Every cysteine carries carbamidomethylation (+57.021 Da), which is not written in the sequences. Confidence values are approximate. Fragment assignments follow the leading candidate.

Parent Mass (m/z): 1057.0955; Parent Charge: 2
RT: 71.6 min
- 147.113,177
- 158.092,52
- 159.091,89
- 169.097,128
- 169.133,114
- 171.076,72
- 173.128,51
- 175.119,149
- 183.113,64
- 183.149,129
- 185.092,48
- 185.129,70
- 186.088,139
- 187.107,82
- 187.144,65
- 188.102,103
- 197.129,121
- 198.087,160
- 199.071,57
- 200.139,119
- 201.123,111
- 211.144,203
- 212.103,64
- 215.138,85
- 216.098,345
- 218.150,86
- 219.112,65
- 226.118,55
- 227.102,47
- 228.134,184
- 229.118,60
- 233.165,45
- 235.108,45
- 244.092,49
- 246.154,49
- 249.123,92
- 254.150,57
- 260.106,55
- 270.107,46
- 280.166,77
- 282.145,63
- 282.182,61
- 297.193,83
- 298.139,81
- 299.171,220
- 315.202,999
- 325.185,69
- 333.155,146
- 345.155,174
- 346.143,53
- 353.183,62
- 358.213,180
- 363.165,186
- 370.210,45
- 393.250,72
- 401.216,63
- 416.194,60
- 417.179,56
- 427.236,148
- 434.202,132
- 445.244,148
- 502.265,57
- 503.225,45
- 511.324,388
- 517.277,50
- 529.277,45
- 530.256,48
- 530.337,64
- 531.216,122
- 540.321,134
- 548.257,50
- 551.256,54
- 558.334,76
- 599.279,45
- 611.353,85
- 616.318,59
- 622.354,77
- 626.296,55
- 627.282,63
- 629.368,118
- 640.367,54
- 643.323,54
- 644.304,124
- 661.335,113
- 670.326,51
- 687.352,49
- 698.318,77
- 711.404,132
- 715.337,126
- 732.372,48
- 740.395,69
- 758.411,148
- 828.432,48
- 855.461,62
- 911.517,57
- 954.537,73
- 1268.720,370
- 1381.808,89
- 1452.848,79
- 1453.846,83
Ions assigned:
  147.113 y_1 +K
  218.150 y_2 +A
  315.202 y_3 +P
  511.324 y_5 +PV
  640.367 y_6 +E
  711.404 y_7 +A
  911.517 y_9 +SI
  1268.720 y_12 +PLF
  1381.808 y_13 +L
  1452.848 y_14 +A
  216.098 b_2 +NT
  363.165 b_3 +F
  434.202 b_4 +A
  661.335 b_6 +NL
  732.372 b_7 +A
  200.139 y_2-H2O
  201.123 y_2-NH3
  297.193 y_3-H2O
  622.354 y_6-H2O
  198.087 b_2-H2O
  199.071 b_2-NH3
  345.155 b_3-H2O
  346.143 b_3-NH3
  416.194 b_4-H2O
  417.179 b_4-NH3
  531.216 b_5-NH3
  643.323 b_6-H2O
  644.304 b_6-NH3
  715.337 b_7-NH3
  828.432 b_8-NH3
  188.102 a_2
  158.092 internal-AN-CO
  169.097 internal-PA
  169.133 internal-PV-CO
  183.149 internal-LP-CO
  185.129 internal-LA
  186.088 internal-AN
  197.129 internal-PV
  211.144 internal-LP
  219.112 internal-FA
  227.102 internal-EP
  228.134 internal-NL
  235.108 internal-FS
  249.123 internal-TF
  282.182 internal-ALP
  298.139 internal-AEP
  299.171 internal-ANL
  333.155 internal-FAN
  358.213 internal-PLF
  370.210 internal-ANLA
  445.244 internal-PLFS
  629.368 internal-PLFSIA
  1453.846 y_14 13C
Candidate peptides: {"NTFANLALPLFSIAEPVPAK": "probable"}
Modifications: none | Theoretical neutral mass: 2112.1619 Da | Precursor mass error: +6.9 ppm | Bond coverage: 13 of 19 | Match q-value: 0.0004

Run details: enzyme=trypsin. Tandem mass spectra were obtained by HCD.